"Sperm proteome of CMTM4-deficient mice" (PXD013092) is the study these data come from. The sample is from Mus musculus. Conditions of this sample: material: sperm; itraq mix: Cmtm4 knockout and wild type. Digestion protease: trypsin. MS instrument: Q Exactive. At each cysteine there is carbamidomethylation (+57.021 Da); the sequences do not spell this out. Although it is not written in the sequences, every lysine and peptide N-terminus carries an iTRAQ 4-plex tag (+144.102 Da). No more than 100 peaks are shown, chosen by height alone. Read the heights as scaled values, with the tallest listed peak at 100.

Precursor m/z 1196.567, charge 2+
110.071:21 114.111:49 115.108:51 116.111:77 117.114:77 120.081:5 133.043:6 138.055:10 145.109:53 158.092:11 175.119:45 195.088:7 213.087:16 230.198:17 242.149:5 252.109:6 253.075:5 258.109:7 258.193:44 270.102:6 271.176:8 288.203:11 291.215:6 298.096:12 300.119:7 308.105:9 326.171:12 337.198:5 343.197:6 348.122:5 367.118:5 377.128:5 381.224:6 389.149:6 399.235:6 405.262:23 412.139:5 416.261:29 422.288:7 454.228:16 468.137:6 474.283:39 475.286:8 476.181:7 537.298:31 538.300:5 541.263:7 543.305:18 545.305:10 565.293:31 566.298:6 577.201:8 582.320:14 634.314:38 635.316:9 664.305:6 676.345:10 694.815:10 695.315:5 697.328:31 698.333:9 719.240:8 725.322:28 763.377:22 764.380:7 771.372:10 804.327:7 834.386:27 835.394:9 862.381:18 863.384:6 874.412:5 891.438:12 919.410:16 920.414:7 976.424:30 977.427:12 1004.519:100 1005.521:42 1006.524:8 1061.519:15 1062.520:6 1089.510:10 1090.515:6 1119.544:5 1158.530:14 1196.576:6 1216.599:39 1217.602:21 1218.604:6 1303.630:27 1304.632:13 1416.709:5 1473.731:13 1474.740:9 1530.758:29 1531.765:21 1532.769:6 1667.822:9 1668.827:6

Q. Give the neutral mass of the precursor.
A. By the relation M = (m/z − 1.00728) × 2, M is 2391.119 Da.

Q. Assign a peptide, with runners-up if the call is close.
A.
* IFCCHGGLSPDLQSMEQIR | very strong

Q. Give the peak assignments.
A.
imm(H) 110.071
tag reporter 114.111
tag reporter 115.108
tag reporter 116.111
tag reporter 117.114
imm(F) 120.081
imm(C(cam)) 133.043
cleaved tag 145.109
y1-NH3 158.092
y1 175.119
int(HG) 195.088
int(PD) 213.087
a1 230.198
int(LQ) 242.149
int(HGG) 252.109
int(EQ) 258.109
b1 258.193
int(CH-CO) 270.102
y2-NH3 271.176
y2 288.203
int(CH) 298.096
int(SPD) 300.119
int(FC) 308.105
int(PDL) 326.171
int(SME) 348.122
int(MEQ) 389.149
y3-NH3 399.235
b2 405.262
int(CHGG) 412.139
y3 416.261
int(PDLQ) 454.228
int(FCC) 468.137
int(QSME) 476.181
a3 537.298
a3 isotope 538.300
int(PDLQS) 541.263
y4 545.305
b3 565.293
b3 isotope 566.298
y5 676.345
b11 2+ 694.815
b11 2+ isotope 695.315
a4 697.328
a4 isotope 698.333
b4 725.322
y6 763.377
y6 isotope 764.380
a5 834.386
a5 isotope 835.394
b5 862.381
b5 isotope 863.384
y7-NH3 874.412
y7 891.438
b6 919.410
b6 isotope 920.414
b7 976.424
b7 isotope 977.427
y8 1004.519
y8 isotope 1005.521
y8 2nd isotope 1006.524
a8 1061.519
a8 isotope 1062.520
b8 1089.510
b8 isotope 1090.515
y9 1119.544
b9-H2O 1158.530
prec 2+ 1196.576
y10 1216.599
y10 isotope 1217.602
y10 2nd isotope 1218.604
y11 1303.630
y11 isotope 1304.632
y12 1416.709
y13 1473.731
y13 isotope 1474.740
y14 1530.758
y14 isotope 1531.765
y14 2nd isotope 1532.769
y15 1667.822
y15 isotope 1668.827

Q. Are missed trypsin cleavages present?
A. No missed sites.

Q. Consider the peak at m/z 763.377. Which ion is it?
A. The peak at m/z 763.377 comes from y6, that is, the last 6 residues (SMEQIR), charge 1+.